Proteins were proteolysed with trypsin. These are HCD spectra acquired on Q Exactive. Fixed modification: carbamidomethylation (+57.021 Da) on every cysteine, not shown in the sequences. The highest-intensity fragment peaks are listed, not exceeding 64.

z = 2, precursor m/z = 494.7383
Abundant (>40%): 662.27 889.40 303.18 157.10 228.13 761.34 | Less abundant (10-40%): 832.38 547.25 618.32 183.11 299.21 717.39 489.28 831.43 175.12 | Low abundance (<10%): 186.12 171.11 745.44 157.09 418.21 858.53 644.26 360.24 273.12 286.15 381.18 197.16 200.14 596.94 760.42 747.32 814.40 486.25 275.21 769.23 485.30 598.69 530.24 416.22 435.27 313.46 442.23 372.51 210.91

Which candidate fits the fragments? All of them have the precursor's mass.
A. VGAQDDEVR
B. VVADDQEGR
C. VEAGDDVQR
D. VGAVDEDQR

The answer is D.

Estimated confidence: very high, 99%
Assigned peaks: 662.27: y5 | 889.40: y8 | 303.18: y2 | 157.10: b2 | 228.13: b3 | 761.34: y6 | 832.38: y7 | 547.25: y4 | 175.12: y1 | 171.11: int. AV | 418.21: y3 | 644.26: y5-H2O | 286.15: y2-NH3 | 381.18: y6^2 | 200.14: a3 | 442.23: b5